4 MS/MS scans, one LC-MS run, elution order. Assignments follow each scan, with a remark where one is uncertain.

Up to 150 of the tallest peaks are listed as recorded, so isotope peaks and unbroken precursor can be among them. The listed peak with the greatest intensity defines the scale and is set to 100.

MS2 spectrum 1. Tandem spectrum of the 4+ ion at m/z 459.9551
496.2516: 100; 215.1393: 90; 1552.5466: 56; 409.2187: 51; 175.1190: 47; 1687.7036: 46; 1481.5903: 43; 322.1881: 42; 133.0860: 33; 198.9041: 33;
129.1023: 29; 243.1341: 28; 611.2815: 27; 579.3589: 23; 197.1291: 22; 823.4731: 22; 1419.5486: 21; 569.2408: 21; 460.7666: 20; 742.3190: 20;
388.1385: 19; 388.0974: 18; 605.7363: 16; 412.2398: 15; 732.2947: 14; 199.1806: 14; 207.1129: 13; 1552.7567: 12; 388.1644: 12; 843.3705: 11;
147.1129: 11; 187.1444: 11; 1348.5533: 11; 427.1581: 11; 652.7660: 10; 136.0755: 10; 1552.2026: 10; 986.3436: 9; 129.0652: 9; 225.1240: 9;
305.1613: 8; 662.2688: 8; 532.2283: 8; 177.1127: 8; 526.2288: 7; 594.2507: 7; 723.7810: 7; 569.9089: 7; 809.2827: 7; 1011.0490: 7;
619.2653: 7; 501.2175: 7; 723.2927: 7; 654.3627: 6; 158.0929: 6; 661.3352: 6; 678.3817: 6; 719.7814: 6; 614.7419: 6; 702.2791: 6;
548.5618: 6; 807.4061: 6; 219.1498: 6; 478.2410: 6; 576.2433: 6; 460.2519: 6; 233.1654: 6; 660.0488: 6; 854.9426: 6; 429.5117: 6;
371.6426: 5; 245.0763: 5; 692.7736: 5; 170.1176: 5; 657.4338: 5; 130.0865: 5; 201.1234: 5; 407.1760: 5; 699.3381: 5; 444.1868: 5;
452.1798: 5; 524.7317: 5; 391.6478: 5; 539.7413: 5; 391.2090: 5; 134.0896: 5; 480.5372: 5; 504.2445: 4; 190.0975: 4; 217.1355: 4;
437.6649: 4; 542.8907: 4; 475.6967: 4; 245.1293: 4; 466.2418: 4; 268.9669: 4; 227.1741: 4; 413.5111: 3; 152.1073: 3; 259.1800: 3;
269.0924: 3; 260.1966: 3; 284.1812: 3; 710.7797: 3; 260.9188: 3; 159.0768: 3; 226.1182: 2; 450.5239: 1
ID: LEIDEDKITMDSSFR + a calcium ion in place of two protons (+37.947 Da) (site open), 0.90
Fragment annotation:
y_1-17	158.0929
y_1	175.1190
a_2	215.1393
b_2-18	225.1240
b_2	243.1341
DE internal	245.0763
y_2-17	305.1613
y_2	322.1881
y_3-18	391.2090
y_3	409.2187
y_4-18	478.2410
y_4	496.2516
y_13^3+	532.2283
b_9-17^2+	539.7413
y_5-17	594.2507
y_5	611.2815
y_10^2+	619.2653
b_11-18^2+	662.2688
y_12-18^2+	732.2947
y_6	742.3190
y_7	843.3705
y_11-18	1348.5533
y_12	1481.5903

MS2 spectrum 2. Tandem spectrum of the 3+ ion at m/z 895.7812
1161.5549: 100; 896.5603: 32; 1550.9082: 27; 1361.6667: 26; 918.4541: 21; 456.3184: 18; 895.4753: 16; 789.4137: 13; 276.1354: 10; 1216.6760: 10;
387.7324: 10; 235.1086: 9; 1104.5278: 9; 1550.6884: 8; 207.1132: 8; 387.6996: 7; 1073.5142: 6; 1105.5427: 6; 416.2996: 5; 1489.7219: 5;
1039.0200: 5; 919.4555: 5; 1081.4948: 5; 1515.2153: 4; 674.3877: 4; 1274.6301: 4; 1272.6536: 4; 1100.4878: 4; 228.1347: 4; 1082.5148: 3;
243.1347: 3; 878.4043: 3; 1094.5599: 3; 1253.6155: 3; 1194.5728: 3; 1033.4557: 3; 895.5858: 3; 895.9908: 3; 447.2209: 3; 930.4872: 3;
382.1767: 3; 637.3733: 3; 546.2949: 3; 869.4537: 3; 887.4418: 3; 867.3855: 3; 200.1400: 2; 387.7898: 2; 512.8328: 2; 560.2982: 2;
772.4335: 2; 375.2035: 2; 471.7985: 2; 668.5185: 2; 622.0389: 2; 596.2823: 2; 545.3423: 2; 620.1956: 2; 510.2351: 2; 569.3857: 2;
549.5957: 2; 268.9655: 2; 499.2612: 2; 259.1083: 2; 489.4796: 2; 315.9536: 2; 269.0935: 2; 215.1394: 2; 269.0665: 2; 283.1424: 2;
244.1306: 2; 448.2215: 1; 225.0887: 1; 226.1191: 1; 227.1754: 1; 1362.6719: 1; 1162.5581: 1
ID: YAFQVTDKELQSIGWEDEEIRK picked at isotope +1, 0.99
Modifications: none; Matched intensity: 51%; Bond coverage: 15 of 21; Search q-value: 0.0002; Order taken from the database: Y1-A2, V5-D7, K8-E9, I20-K22
Fragment annotation:
y_3-17^2+	200.1400
a_2	207.1132
EL-28 internal	215.1394
QV internal	228.1347
b_2	235.1086
EL internal	243.1347
DK internal	244.1306
FQ internal	276.1354
FQV internal	375.2035
b_3	382.1767
y_3	416.2996
b_4	510.2351
y_4	545.3423
y_5	674.3877
y_6	789.4137
y_7	918.4541
y_7 isotope	919.4555
y_15^2+	930.4872
b_9	1082.5148
y_8	1104.5278
y_9	1161.5549
y_9 isotope	1162.5581
y_10	1274.6301
y_11	1361.6667
y_11 isotope	1362.6719
y_12	1489.7219

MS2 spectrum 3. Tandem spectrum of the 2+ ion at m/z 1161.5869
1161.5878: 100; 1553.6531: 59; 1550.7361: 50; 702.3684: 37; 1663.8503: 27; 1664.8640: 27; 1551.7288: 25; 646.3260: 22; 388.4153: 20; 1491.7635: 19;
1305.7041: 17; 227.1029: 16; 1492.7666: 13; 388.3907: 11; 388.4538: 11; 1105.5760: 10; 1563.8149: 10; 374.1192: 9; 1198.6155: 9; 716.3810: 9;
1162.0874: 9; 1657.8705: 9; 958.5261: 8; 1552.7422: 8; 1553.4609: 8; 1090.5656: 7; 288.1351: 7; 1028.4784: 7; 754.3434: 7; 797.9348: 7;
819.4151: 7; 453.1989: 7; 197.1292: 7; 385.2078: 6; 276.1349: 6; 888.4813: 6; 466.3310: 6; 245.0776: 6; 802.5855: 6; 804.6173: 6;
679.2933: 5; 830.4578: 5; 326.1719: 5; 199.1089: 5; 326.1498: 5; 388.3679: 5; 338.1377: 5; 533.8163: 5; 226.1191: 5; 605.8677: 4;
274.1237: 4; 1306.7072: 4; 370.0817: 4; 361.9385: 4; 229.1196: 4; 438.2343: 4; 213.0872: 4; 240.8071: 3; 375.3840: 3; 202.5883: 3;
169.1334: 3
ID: LGVDC[Carbamidomethyl]ITAGESIFQKPDLTEK picked at isotope +1, 0.90
Modifications: carbamidomethylation on C5; Matched intensity: 25%; Bond coverage: 8 of 20; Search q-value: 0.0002; Order taken from the database: L1-D4, C5-I6, T7-A8, G9-E10, S11-I12, P16-K21
Fragment annotation:
PDL internal	326.1719
b_4	385.2078
y_6	702.3684
y_7	830.4578
y_8	958.5261
y_9	1105.5760
y_11	1305.7041
y_11 isotope	1306.7072
y_13	1491.7635
y_13 isotope	1492.7666
y_15	1663.8503
y_15 isotope	1664.8640

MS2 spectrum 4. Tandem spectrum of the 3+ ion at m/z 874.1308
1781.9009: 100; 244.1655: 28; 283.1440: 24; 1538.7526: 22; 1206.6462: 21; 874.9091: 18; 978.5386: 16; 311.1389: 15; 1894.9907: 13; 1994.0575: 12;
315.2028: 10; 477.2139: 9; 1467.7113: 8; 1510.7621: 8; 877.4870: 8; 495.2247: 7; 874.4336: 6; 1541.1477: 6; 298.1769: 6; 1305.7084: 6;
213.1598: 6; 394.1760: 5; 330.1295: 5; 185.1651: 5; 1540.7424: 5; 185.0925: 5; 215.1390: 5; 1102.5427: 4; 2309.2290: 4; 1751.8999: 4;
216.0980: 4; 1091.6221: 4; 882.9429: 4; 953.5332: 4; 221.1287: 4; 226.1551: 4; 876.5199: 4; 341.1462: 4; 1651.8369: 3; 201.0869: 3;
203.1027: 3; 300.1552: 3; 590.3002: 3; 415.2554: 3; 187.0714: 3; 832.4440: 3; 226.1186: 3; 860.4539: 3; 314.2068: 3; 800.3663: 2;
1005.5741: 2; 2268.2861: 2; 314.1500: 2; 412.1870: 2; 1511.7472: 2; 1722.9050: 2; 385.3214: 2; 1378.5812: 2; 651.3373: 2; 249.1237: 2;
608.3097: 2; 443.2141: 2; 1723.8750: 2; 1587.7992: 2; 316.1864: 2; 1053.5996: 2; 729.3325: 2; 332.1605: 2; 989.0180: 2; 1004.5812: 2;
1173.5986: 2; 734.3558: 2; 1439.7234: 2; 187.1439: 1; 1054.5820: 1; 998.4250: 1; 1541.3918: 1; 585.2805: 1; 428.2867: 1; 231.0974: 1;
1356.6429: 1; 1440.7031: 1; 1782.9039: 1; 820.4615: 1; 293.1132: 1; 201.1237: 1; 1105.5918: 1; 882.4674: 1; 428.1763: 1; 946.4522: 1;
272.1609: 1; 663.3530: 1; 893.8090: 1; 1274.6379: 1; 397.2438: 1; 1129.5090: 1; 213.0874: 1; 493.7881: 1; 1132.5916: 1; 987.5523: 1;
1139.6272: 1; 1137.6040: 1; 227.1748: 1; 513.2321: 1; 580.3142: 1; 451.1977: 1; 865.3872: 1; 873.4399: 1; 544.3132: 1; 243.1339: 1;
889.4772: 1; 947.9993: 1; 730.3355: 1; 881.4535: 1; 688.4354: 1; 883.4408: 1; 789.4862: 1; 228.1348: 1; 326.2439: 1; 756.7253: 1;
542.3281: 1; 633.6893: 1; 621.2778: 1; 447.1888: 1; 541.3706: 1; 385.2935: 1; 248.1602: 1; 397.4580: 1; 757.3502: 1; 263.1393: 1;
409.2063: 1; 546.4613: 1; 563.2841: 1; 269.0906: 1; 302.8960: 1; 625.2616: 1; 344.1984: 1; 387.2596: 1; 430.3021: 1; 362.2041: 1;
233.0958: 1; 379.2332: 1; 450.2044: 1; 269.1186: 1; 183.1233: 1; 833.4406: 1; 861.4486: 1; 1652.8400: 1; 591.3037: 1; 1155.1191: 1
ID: no confident match

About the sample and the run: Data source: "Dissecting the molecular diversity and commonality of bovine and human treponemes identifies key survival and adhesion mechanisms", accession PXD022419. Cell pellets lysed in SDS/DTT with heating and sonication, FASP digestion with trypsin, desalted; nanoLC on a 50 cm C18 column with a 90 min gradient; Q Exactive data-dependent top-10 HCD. Experimental condition: organism: Treponema phagedenis; material: cell pellet. The enzyme used for digestion was trypsin. Mass spectrometer used: Q Exactive.